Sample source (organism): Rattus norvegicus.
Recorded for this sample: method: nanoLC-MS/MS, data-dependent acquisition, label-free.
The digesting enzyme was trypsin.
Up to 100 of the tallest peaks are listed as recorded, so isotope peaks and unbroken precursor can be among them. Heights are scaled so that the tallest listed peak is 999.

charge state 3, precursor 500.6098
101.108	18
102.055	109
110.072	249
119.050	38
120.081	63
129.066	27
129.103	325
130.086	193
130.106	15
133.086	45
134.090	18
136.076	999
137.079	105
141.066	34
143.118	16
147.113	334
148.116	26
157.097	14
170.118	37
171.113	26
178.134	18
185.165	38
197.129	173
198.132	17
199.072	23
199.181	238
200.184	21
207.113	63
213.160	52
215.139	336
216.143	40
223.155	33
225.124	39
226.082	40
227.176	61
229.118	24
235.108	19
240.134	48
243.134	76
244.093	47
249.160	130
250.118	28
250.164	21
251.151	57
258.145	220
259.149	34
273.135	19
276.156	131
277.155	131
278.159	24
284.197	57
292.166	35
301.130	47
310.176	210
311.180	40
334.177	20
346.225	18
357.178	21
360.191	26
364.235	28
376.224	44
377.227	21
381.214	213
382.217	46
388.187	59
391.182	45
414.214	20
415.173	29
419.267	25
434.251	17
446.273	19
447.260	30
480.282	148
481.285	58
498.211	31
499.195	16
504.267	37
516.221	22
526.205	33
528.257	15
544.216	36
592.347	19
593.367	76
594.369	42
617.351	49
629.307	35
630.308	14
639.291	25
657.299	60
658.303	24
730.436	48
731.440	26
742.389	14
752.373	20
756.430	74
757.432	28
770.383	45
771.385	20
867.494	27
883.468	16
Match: LLENYHLILDEK
P(correct): 99%
Mods: none
Chemical formula: C69H110N16O21
Theoretical neutral mass: 1498.8031 Da
Mass error: +2.9 ppm
Explained intensity: 62%
Backbone bonds with an ion: 8 of 11
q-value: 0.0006
From protein: Beta-glucuronidase (Gusb, P06760)
Taxon: Rattus norvegicus
Observed mass: 1498.808 Da
Cleavage: one end was not made by the enzyme
Fragment annotation: 101.11 [immonium K]; 102.06 [immonium E]; 110.07 [immonium H]; 129.10 [y1-18]; 130.09 [y1-17]; 130.11 [y1-18 13C]; 136.08 [immonium Y]; 137.08 [immonium Y 13C]; 147.11 [y1]; 148.12 [y1 13C]; 199.18 [a2]; 200.18 [a2 13C]; 215.14 [int LE-28]; 216.14 [int LE-28 13C]; 223.16 [int HL-28]; 225.12 [int LE-18]; 226.08 [int EN-18]; 227.18 [b2]; 229.12 [int LD]; 243.13 [int LE]; 244.09 [int EN]; 251.15 [int HL]; 258.15 [y2-18]; 259.15 [y2-18 13C]; 273.14 [int YH-28]; 276.16 [y2]; 301.13 [int YH]; 357.18 [int LEN]; 364.24 [int HLI]; 391.18 [y3]; 414.21 [int YHL]; 415.17 [int NYH]; 434.25 [y7^2]; 504.27 [y4]; 528.26 [int NYHL]; 544.22 [int ENYH]; 617.35 [y5]; 730.44 [y6]; 731.44 [y6 13C]; 742.39 [a6]; 752.37 [b6-18]; 770.38 [b6]; 771.39 [b6 13C]; 867.49 [y7]; 883.47 [b7]